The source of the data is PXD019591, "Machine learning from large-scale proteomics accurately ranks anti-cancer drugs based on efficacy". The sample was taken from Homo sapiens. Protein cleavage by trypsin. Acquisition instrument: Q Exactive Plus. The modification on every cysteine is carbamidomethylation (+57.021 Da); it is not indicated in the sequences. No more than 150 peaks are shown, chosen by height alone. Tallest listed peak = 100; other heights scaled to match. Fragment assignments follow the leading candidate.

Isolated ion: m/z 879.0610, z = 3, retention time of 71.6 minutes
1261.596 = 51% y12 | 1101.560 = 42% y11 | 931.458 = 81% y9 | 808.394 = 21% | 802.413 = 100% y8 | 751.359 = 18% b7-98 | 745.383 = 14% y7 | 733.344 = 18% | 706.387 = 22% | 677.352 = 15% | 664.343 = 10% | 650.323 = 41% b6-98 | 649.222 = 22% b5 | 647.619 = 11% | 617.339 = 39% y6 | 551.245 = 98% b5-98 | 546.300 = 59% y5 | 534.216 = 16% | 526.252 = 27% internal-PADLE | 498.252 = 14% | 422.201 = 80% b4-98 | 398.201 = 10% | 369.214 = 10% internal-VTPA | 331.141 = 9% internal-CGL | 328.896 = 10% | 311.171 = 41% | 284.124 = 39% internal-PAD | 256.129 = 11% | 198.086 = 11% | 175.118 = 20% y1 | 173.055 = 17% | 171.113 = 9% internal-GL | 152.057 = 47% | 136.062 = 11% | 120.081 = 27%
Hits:
1. [Gln->pyro-Glu]-QLS[Phospho]QEVTPADLECGLEGQAGSVQR (firm)
PTMs: cyclisation to pyroglutamate on the N-terminus and phosphorylation on S3 | Error: -0.8 ppm | Matched intensity: 71% | Bonds covered: 9 of 23 | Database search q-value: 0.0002 | Protein: Uncharacterized protein KIAA1671 (KIAA1671, Q9BY89) | Location: 772-795 | Protein's organism: Homo sapiens | Neutral mass: 2634.161 Da